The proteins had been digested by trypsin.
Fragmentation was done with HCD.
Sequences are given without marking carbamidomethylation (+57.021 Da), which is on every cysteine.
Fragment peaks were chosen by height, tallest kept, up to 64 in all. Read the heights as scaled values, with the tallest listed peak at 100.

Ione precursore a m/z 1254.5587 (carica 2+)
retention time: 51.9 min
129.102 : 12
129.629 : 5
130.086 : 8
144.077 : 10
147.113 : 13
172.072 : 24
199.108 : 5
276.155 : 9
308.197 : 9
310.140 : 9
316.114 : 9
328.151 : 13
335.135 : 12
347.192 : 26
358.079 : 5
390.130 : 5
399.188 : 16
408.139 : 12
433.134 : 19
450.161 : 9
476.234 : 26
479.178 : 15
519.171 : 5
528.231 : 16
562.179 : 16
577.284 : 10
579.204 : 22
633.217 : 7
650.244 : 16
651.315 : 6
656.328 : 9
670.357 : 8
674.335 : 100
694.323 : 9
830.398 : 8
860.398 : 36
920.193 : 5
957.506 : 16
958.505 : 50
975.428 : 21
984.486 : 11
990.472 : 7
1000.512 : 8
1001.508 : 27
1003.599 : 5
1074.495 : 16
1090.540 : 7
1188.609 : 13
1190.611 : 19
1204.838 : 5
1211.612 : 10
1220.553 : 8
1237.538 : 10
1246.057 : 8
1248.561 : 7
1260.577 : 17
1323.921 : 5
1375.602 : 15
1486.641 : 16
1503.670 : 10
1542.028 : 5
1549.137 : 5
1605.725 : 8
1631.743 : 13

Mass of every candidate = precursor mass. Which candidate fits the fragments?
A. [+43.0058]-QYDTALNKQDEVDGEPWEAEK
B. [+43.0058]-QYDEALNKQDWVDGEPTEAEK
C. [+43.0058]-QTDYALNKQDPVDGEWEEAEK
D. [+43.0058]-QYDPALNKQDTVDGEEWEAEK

Best fit: B
Matches among the b and y ions: 8 for A, 19 for B, 6 for C and 7 for D.

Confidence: high
Fragment matches: 129.10: y1-H2O; 130.09: y1-NH3; 144.08: a1; 147.11: y1; 172.07: b1; 199.11: int(PT); 276.16: y2; 310.14: int(EPT-H2O); 316.11: int(DEA); 328.15: int(EPT); 335.14: b2; 347.19: y3; 390.13: int(YDE-H2O); 399.19: int(PTEA); 408.14: int(YDE); 433.13: b3-NH3; 450.16: b3; 476.23: y4; 479.18: int(YDEA); 528.23: int(PTEAE); 562.18: b4-NH3; 577.28: y5; 579.20: b4; 633.22: b5-NH3; 650.24: b5; 656.33: y6-H2O; 674.34: y6; 860.40: y8; 975.43: y9; 1074.50: y10; 1220.55: a10; 1246.06: parent-NH3^2+; 1248.56: b10; 1260.58: y11; 1375.60: y12; 1486.64: y13-NH3; 1503.67: y13; 1631.74: y14